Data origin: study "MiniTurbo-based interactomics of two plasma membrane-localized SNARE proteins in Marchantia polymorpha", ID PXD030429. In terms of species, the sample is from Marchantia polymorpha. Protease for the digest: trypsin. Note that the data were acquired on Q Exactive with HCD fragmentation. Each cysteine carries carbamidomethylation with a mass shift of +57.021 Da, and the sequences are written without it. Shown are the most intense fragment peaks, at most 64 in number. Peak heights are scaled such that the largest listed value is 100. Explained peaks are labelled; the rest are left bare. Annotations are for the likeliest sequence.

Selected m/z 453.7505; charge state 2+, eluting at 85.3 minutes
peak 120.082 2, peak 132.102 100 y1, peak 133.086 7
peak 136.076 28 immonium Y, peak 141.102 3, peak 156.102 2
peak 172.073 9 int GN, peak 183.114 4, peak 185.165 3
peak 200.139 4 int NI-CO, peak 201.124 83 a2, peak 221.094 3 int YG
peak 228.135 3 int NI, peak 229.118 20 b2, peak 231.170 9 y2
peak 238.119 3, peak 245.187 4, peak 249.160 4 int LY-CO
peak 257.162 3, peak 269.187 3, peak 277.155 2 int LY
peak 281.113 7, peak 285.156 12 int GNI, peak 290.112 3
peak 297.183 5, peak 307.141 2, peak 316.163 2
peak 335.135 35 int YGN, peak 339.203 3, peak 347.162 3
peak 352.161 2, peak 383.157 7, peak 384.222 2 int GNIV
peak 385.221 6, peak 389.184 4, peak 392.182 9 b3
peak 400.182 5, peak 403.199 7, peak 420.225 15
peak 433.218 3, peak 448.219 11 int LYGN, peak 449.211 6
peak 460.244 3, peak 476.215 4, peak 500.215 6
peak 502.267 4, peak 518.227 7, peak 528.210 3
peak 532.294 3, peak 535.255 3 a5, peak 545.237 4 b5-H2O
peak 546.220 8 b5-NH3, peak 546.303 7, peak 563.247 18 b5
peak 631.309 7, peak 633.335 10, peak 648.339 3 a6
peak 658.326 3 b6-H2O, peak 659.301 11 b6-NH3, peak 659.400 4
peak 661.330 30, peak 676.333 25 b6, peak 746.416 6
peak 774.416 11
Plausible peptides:
1) DLYGNIVL - near certain
Modifications: none
Formula: C42H67N9O13
Theoretical neutral mass: 905.4858 Da
Error: +0.7 ppm
Matched intensity: 65%
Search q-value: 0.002
Neutral mass: 905.486 Da
Specificity: one end was not made by the enzyme
Residues whose order the peaks leave open: D1-L2, G4-N5